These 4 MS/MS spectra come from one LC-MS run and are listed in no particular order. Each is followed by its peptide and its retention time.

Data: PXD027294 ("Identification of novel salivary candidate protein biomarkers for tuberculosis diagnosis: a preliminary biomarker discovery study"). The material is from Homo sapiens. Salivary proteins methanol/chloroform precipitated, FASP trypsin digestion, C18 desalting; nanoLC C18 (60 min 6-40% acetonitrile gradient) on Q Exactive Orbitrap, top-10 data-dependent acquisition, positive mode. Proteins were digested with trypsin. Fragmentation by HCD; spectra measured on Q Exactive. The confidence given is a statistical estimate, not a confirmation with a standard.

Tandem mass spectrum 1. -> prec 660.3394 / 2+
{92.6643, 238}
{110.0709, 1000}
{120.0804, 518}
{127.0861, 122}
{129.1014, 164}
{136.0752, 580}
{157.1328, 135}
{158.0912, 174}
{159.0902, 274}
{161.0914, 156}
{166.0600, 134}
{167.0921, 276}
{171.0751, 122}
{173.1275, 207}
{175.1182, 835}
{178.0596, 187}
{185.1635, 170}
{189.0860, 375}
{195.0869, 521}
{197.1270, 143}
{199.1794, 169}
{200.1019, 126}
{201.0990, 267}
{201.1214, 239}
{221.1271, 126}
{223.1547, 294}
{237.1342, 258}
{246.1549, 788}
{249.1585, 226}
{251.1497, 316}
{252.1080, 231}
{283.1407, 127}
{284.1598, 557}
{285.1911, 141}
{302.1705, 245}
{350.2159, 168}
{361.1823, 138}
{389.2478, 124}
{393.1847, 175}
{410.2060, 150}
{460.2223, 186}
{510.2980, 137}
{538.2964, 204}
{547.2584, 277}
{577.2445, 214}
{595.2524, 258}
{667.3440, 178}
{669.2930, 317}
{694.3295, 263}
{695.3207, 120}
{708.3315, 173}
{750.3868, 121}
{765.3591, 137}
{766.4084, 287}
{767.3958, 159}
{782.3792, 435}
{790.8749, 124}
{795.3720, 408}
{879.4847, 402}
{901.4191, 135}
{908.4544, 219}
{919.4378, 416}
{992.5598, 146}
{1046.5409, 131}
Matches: {"TSIVHLFEW[+31.9898]R": "strong"}
Identified fragments: 110.0709 Imm-H, 175.1182 y1, 284.1598 b3-H2O, 120.0804 Imm-F, 782.3792 y5, 919.4378 y6, 189.0860 b2, 669.2930 y4, 159.0902 Imm-W, 302.1705 b3, 538.2964 b5, 460.2223 y6(2+), 393.1847 y2, 158.0912 y1-NH3, 350.2159 internal-IVH, 161.0914 a2, 510.2980 a5, 765.3591 y5-NH3, 901.4191 y6-H2O, 171.0751 b2-H2O
tR = 65.0 min

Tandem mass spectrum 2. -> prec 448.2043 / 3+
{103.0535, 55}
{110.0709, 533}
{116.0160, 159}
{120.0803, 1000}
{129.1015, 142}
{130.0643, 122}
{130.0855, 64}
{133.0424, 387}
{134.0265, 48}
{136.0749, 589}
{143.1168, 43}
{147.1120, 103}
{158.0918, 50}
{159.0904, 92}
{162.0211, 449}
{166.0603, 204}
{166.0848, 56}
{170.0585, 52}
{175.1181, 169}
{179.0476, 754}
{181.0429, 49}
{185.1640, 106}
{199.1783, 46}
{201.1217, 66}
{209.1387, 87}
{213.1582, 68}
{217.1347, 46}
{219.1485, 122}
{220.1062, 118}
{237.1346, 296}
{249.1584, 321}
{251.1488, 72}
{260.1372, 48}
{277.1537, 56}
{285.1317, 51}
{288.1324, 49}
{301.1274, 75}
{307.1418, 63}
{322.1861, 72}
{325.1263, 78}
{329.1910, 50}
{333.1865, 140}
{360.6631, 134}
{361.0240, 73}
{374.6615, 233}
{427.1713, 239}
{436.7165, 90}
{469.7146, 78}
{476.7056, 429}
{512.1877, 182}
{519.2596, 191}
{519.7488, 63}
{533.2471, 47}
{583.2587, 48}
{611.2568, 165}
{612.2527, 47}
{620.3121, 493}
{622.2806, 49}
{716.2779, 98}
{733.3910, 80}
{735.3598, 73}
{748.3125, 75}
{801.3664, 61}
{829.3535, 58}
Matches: {"VHC[+57.0215]DVHFGLVC[+57.0215]": "very strong"}
Identified fragments: 120.0803 Imm-F, 179.0476 y1, 110.0709 Imm-H, 476.7056 b8(2+), 133.0424 Imm-C(cam), 237.1346 b2, 374.6615 b6(2+), 512.1877 b4, 611.2568 b5, 209.1387 a2, 748.3125 b6, 583.2587 a5, 533.2471 b9(2+)
tR = 45.3 min

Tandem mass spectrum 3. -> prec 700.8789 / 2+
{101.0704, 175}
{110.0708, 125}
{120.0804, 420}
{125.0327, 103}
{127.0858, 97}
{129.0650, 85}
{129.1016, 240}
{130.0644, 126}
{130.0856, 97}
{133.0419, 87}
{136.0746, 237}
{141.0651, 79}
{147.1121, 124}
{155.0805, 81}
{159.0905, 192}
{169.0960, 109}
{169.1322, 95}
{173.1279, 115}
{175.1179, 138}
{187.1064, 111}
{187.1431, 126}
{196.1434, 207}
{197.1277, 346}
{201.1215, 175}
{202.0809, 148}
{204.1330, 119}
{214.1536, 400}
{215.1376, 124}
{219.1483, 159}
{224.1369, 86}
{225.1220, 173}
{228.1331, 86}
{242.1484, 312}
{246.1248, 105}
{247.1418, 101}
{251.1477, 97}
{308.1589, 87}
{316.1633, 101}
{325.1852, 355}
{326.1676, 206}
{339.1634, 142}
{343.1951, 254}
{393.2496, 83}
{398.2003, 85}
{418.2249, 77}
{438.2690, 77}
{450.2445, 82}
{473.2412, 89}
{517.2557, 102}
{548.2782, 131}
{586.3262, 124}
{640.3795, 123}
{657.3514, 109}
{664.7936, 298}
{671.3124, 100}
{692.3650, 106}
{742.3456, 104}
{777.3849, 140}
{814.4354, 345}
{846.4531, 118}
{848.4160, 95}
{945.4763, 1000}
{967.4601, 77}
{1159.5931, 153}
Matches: {"QLTLPATQC[+57.0215]LAGK": "very strong"}
Identified fragments: 945.4763 y9, 214.1536 a2, 325.1852 b3-H2O, 197.1277 internal-LT-H2O, 242.1484 b2, 343.1951 b3, 129.1016 y1-H2O, 326.1676 b3-NH3, 101.0704 a1, 225.1220 b2-NH3, 1159.5931 y11, 777.3849 y7, 548.2782 y5, 187.1431 internal-LT-CO, 215.1376 internal-LT, 147.1121 y1, 204.1330 y2, 187.1064 y2-NH3, 169.0960 internal-PA, 692.3650 prec-NH3(2+), 671.3124 internal-PATQC[+57.0215]L, 130.0856 y1-NH3, 848.4160 y8, 473.2412 y9(2+), 133.0419 Imm-C(cam), 224.1369 b2-H2O, 398.2003 internal-PATQ, 129.0650 internal-AG, 438.2690 b4-H2O
tR = 50.1 min

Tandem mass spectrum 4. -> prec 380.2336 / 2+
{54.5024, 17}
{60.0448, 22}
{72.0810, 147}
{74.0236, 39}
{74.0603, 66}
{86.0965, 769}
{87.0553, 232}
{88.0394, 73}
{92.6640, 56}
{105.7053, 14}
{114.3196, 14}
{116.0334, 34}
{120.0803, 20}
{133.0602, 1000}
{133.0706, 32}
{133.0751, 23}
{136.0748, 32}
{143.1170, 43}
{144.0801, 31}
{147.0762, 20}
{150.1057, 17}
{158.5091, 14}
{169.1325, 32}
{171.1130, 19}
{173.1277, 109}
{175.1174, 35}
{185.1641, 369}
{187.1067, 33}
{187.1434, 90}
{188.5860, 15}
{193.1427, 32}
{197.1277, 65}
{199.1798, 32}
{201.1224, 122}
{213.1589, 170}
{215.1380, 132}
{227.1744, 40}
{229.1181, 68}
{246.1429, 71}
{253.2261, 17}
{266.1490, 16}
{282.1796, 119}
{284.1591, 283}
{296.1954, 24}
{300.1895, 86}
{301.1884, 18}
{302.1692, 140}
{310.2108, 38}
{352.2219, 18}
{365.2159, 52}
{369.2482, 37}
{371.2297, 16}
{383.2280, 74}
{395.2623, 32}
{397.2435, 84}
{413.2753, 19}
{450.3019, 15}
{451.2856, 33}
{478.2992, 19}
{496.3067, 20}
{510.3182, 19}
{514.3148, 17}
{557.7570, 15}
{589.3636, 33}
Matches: {"LVSLTLN": "strong"}
Identified fragments: 133.0602 y1, 86.0965 Imm-L/I, 185.1641 a2, 284.1591 internal-SLT-H2O, 87.0553 Imm-N, 213.1589 b2, 72.0810 Imm-V, 302.1692 internal-SLT, 215.1380 internal-LT, 201.1224 internal-SL, 282.1796 b3-H2O, 173.1277 internal-SL-CO, 187.1434 internal-LT-CO, 300.1895 b3, 246.1429 y2, 229.1181 y2-NH3, 74.0603 Imm-T, 197.1277 internal-LT-H2O, 116.0334 y1-NH3, 187.1067 internal-VS, 395.2623 b4-H2O, 60.0448 Imm-S, 496.3067 b5-H2O, 413.2753 b4, 514.3148 b5, 371.2297 prec-H2O(2+)
tR = 56.2 min